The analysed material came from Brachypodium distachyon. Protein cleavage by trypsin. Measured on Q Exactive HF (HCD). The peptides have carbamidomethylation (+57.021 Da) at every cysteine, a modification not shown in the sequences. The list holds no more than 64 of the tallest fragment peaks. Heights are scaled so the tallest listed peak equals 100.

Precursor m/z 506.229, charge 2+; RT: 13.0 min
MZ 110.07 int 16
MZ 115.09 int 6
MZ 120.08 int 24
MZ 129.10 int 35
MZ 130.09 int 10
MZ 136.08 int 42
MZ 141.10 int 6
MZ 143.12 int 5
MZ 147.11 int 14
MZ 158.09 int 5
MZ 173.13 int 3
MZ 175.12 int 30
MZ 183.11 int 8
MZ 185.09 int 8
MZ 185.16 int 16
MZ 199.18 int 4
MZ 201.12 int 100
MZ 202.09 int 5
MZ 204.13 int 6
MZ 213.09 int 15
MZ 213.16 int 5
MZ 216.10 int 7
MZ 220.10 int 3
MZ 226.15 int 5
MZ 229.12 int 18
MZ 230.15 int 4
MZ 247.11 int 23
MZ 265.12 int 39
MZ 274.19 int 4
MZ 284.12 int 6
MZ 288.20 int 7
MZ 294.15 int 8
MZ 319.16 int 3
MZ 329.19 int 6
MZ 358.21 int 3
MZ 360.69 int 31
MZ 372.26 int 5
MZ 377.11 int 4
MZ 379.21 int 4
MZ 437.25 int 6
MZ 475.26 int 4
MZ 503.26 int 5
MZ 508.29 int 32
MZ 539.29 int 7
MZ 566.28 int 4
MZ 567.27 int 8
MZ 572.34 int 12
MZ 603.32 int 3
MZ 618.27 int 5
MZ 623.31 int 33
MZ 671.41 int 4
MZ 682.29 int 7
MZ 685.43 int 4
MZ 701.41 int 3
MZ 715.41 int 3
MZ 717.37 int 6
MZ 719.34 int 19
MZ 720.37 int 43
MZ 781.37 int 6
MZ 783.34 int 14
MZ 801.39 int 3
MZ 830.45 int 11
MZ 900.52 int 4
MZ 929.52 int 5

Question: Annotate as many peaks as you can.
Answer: y1 +K at 147.11, y2 +M(+15.99) at 294.15, y4 +CL at 567.27, y5 +D at 682.29, y6 +T at 783.34, b2 +DL at 229.12, y1-H2O at 129.10, y1-NH3 at 130.09, y2-CH4SO at 230.15, y4-CH4SO at 503.26, y6-CH4SO at 719.34, a2 at 201.12, int. TDC at 377.11

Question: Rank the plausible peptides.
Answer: DLTDCLM(+15.99)K [confident]

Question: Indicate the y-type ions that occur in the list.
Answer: y1, y2, y4, y5 and y6.

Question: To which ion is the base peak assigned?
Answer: Identity of m/z 201.12: a2 - the first 2 residues (DL), charge 1+, minus CO.